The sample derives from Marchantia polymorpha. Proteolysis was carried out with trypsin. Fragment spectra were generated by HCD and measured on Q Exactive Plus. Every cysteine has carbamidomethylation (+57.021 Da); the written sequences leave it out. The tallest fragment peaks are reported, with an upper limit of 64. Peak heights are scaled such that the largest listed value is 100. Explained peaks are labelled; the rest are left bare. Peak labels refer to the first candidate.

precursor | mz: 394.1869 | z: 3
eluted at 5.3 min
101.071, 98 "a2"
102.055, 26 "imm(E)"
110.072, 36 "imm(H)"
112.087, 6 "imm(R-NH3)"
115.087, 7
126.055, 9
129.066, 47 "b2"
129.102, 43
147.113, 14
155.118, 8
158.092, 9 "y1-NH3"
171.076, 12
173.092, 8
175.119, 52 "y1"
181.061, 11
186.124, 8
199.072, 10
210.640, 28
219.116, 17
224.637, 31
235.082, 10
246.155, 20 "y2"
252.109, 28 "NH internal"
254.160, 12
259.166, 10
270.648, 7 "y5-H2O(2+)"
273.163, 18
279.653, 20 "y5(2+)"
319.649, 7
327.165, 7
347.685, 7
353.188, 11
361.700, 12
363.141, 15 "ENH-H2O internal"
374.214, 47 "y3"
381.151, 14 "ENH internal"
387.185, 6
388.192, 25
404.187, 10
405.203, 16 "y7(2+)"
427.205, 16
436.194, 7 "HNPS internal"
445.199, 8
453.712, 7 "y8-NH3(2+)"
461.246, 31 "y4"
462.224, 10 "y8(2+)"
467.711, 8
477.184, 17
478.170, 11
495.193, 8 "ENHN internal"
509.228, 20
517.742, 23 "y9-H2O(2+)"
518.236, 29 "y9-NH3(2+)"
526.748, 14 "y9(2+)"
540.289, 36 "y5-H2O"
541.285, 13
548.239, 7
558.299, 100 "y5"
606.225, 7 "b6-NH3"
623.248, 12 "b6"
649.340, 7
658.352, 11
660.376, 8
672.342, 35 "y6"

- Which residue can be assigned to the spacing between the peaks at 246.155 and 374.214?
  The gap is 128.059, which matches glutamine (Q), residue mass 128.059.

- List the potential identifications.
  GAENHNPSQAR (confident)